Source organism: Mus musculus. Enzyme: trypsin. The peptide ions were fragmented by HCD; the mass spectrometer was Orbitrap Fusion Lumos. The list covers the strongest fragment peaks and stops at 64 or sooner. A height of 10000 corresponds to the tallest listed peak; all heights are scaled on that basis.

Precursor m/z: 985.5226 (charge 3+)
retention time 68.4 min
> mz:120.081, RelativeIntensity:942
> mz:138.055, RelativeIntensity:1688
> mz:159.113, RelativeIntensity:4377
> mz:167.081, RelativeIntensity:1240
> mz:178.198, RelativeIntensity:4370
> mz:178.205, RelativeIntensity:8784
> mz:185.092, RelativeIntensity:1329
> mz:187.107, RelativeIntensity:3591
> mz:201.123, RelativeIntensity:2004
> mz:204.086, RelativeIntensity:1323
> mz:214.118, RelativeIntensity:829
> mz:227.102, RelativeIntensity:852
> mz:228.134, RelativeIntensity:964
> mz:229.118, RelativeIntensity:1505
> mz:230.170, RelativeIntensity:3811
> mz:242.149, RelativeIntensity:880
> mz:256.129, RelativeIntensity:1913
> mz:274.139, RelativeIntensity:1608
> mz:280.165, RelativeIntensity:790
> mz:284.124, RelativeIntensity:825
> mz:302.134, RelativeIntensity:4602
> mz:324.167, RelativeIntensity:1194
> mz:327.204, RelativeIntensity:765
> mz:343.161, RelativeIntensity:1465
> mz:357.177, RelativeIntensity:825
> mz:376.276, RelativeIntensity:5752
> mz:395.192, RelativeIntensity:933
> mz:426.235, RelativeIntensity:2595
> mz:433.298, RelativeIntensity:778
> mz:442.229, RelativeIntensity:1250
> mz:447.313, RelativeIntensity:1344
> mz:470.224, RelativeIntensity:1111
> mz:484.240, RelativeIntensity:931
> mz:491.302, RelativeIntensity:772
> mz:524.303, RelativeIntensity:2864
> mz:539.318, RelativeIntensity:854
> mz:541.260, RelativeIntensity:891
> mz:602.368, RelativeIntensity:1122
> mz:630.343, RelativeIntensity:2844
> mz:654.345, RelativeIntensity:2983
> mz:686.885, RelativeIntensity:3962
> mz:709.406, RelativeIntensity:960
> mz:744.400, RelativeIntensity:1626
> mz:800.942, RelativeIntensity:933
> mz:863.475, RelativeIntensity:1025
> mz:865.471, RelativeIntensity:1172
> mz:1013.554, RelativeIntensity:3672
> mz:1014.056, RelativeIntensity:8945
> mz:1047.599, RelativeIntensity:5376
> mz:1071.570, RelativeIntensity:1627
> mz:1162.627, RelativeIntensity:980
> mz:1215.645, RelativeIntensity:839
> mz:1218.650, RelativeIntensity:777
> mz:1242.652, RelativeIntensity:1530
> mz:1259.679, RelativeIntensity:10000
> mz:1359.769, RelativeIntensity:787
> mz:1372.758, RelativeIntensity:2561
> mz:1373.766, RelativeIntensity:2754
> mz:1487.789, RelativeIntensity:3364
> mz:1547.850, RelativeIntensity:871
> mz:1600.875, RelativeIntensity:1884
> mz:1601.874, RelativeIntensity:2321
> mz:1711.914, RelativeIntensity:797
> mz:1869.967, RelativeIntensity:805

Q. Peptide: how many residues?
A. Residue count: 25.

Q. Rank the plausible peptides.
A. SVSVDLNVDPSLQIDIPDALSERDK(tmt)
Match probability: 0.99

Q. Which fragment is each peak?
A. {"159.113": "a2", "167.081": "internal-PS-H2O", "185.092": "internal-PS", "187.107": "b2", "201.123": "internal-SL", "214.118": "internal-NV", "228.134": "internal-LN", "229.118": "internal-DL", "230.170": "intact tag", "242.149": "internal-LQ", "256.129": "b3-H2O", "274.139": "b3", "284.124": "internal-PDA", "302.134": "internal-SVD", "327.204": "internal-LNV", "343.161": "internal-DLN", "357.177": "internal-QID", "376.276": "y1", "426.235": "internal-PSLQ", "442.229": "internal-VDLN", "470.224": "b5-H2O", "484.240": "internal-PDALS", "491.302": "y2", "524.303": "y7 2+", "539.318": "internal-PSLQI", "630.343": "y9 2+", "654.345": "internal-PSLQID", "686.885": "y10 2+", "744.400": "y11 2+", "800.942": "y12 2+", "863.475": "y5", "1013.554": "y16 2+", "1047.599": "y7", "1162.627": "y8", "1242.652": "y9-NH3", "1259.679": "y9", "1372.758": "y10", "1373.766": "y10 13C", "1487.789": "y11", "1600.875": "y12", "1601.874": "y12 13C", "1711.914": "y13-NH3"}

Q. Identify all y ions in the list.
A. y1, y2, y5, y7, y8, y9, y10, y11, y12 and y16.

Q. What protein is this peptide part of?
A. Sorting nexin-5 (Snx5, Q9D8U8), residues 20 to 44.

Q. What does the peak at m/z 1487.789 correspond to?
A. The annotation at m/z 1487.789 is y11, which stands for the last 11 residues (DIPDALSERDK), charge 1+.

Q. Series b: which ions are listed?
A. b2 and b3.